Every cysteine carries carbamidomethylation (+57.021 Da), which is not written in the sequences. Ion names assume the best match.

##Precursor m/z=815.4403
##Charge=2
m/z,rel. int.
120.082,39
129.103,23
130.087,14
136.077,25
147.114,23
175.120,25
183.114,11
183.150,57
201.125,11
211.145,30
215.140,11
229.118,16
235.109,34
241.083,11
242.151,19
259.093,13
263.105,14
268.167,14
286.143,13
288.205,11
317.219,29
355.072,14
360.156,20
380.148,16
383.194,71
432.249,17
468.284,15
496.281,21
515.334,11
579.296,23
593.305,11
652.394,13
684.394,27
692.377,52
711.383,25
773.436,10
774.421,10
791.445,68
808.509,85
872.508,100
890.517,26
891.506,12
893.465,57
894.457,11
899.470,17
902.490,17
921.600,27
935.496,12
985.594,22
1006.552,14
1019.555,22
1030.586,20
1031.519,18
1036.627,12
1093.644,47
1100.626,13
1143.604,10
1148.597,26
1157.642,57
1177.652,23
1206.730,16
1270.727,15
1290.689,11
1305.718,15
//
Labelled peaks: 175.120 (y1 +R), 288.205 (y2 +L), 515.334 (y4 +QV), 872.508 (y7 +PM(ox)I), 985.594 (y8 +L), 1100.626 (y9 +D), 1157.642 (y10 +G), 1270.727 (y11 +L), 684.394 (y12 2+ +P), 263.105 (b2 +DF), 360.156 (b3 +P), 808.509 (y7-CH4SO), 921.600 (y8-CH4SO), 1036.627 (y9-CH4SO), 1093.644 (y10-CH4SO), 1206.730 (y11-CH4SO), 652.394 (y12-CH4SO 2+), 235.109 (a2), 268.167 (internal-PLG), 286.143 (internal-LGD), 383.194 (internal-PLGD), 496.281 (internal-PLGDL), 120.082 (immonium F)
Assignment: DFPLGDLPM(ox)IQVLR
Probability: 99%
Monoisotopic mass: 1628.8596 Da; Matched intensity: 45%; Bond coverage: 9 of 13; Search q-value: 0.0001

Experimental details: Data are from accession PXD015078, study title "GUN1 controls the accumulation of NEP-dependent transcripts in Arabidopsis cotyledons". Sample: Arabidopsis thaliana. Experimental condition: strain: Col-0; genotype: wild type; material: seedlings (cotyledons); treatment: lincomycin; time: 6 days after sowing; extract: soluble protein fraction. Protease for the digest: trypsin. Acquisition instrument: Q Exactive.